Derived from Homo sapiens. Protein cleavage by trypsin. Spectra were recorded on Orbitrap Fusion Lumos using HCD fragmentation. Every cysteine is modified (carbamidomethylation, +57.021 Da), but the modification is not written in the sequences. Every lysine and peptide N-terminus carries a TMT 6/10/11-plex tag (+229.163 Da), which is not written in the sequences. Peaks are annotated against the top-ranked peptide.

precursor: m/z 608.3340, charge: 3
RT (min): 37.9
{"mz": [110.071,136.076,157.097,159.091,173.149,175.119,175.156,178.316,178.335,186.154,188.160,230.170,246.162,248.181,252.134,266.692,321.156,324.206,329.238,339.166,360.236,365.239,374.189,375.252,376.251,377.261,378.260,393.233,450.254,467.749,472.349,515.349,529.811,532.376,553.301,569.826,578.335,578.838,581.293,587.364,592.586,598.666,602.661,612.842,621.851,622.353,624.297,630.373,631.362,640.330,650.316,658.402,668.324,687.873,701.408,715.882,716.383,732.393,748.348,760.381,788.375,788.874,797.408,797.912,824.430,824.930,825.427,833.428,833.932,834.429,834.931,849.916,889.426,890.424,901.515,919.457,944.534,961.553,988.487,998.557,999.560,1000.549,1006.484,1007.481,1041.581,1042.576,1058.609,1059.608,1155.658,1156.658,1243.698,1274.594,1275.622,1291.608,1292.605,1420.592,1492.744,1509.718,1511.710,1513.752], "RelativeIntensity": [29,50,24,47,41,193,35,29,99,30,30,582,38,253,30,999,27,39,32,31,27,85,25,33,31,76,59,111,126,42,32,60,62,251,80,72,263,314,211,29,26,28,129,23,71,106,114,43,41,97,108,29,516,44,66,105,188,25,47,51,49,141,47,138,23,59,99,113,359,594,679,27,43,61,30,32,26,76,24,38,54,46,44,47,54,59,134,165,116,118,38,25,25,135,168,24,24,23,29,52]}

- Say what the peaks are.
  175.119 y(1)+ +R; 532.376 y(2)+ +K; 266.692 y(2)++; 324.206 y(3)++ +D; 961.553 y(7)+; 1058.609 y(8)+ +P; 529.811 y(8)++; 1155.658 y(9)+ +P; 578.335 y(9)++; 621.851 y(10)++ +S; 715.882 y(12)++ +GM; 393.233 b(1)+ +Y; 450.254 b(2)+ +G; 581.293 b(3)+ +M; 668.324 b(4)+ +S; 919.457 b(7)+ +PPG; 1006.484 b(8)+ +S; 1291.608 b(11)+ +VAD; 824.930 b(12)++ +K; 515.349 y(2)-NH3+; 630.373 y(3)-NH3+; 701.408 y(4)-NH3+; 944.534 y(7)-NH3+; 1041.581 y(8)-NH3+; 569.826 y(9)-NH3++; 612.842 y(10)-H2O++; 650.316 b(4)-H2O+; 988.487 b(8)-H2O+; 365.239 a(1)+; 553.301 a(3)+; 640.330 a(4)+; 602.661 parent-NH3+++; 252.134 int. PPG; 339.166 int. SPPG; 136.076 Y immonium; 230.170 whole tag; 578.838 y(9)++ 13C; 622.353 y(10)++ 13C; 825.427 b(12)++ 13C; 1007.481 b(8)+ 13C; 1042.576 y(8)-NH3+ 13C; 1059.608 y(8)+ 13C; 1156.658 y(9)+ 13C; 1292.605 b(11)+ 13C

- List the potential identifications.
  YGMSPPGSVADKR
Match confidence: 99%
Alternative assignments: none close

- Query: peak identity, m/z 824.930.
  Ion b(12)++ is the peak at m/z 824.930: the first 12 residues (YGMSPPGSVADK), charge 2+.